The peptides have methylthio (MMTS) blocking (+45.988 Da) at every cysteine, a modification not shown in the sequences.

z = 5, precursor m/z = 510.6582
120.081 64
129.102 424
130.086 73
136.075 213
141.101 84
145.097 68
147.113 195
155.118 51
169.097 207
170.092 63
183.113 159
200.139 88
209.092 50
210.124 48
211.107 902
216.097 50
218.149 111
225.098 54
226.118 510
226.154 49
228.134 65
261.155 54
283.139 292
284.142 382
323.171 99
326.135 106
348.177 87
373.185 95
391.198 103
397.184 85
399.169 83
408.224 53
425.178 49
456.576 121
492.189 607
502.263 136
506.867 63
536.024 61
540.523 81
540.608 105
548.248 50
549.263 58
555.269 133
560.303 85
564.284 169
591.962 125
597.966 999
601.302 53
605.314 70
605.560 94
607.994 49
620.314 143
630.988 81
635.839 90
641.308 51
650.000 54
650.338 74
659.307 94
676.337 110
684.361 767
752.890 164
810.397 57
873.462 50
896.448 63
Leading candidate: QVYPNGVTADHPAYRPHLDRDK
Confidence in the match: firm
Chemical formula: C112H169N35O34 | Calculated mass: 2548.2571 Da | Mass error: -1.0 ppm | Bonds covered: 11 of 21 | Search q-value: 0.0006 | Observed mass: 2548.255 Da | Order not shown by the fragments: Q1-V2, P4-N5, A13-D21
Assigned peaks:
120.081 64 unknown
129.102 424 y1-H2O
130.086 73 y1-NH3
136.075 213 imm Y
141.101 84 int(PA-CO)
145.097 68 unknown
147.113 195 y1
155.118 51 unknown
169.097 207 int(PA)
170.092 63 unknown
183.113 159 unknown
200.139 88 a2
209.092 50 unknown
210.124 48 b2-H2O
211.107 902 b2-NH3
216.097 50 unknown
218.149 111 unknown
225.098 54 unknown
226.118 510 unknown
226.154 49 unknown
228.134 65 b2
261.155 54 unknown
283.139 292 unknown
284.142 382 unknown
323.171 99 unknown
326.135 106 unknown
348.177 87 unknown
373.185 95 b3-H2O
391.198 103 b3
397.184 85 unknown
399.169 83 unknown
408.224 53 unknown
425.178 49 int(TADH)
456.576 121 y11+++
492.189 607 unknown
502.263 136 y12+++
506.867 63 unknown
536.024 61 unknown
540.523 81 unknown
540.608 105 y13+++
548.248 50 unknown
549.263 58 unknown
555.269 133 unknown
560.303 85 unknown
564.284 169 y14+++
591.962 125 unknown
597.966 999 y15+++
601.302 53 unknown
605.314 70 unknown
605.560 94 unknown
607.994 49 unknown
620.314 143 unknown
630.988 81 y16+++
635.839 90 y10++
641.308 51 b6-H2O
650.000 54 y17+++
650.338 74 y17+++ iso1
659.307 94 b6
676.337 110 unknown
684.361 767 y11++
752.890 164 y12++
810.397 57 y13++
873.462 50 unknown
896.448 63 y15++

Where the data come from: Digestion: trypsin. Fragmentation used: HCD.